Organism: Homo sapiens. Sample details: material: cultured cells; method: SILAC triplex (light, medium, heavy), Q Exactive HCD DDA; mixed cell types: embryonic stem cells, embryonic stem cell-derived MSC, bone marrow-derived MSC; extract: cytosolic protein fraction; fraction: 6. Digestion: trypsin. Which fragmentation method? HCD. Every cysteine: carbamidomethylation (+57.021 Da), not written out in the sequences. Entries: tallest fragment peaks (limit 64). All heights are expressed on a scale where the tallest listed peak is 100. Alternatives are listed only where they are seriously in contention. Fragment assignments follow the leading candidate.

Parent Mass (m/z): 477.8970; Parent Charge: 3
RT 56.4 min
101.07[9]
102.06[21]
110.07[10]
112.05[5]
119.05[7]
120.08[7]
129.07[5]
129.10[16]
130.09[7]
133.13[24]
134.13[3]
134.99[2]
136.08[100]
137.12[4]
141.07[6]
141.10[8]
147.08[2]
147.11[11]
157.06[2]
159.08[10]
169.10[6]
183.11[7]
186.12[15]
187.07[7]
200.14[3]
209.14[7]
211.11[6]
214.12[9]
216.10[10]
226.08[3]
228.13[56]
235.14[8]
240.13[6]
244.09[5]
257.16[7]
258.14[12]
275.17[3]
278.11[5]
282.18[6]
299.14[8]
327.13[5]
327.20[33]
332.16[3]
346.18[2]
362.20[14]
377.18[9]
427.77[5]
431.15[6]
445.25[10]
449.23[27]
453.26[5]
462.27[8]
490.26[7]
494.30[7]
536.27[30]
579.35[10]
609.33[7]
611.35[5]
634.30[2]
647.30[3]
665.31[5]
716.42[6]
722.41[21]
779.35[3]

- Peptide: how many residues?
  Length: 12 residues.

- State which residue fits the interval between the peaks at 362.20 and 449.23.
  For a gap of 87.03, the match is serine (S), with residue mass 87.03.

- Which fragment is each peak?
  101.07 = immonium Q, 102.06 = immonium E, 129.10 = y1-18, 130.09 = y1-17, 136.08 = immonium Y, 147.11 = y1, 186.12 = NV-28 internal, 200.14 = a2, 211.11 = b2-17, 214.12 = NV internal, 216.10 = SQ internal, 226.08 = NE-18 internal, 228.13 = b2, 244.09 = NE internal, 257.16 = y2-18, 258.14 = y2-17, 275.17 = y2, 278.11 = YN internal, 299.14 = YY-28 internal, 327.13 = YY internal, 327.20 = b3, 362.20 = y3, 377.18 = NVY internal, 449.23 = y4, 462.27 = a4, 490.26 = b4, 536.27 = y5, 647.30 = y6-18, 665.31 = y6, 779.35 = y7

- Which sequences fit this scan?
  #1 INVYYNESSSQK | 0.99

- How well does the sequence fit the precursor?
  The theoretical value, m/z 477.8965, yields a relative error of +1.0 ppm.

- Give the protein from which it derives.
  Tubulin beta-6 chain (TUBB6, Q9BUF5), residues 47 to 58.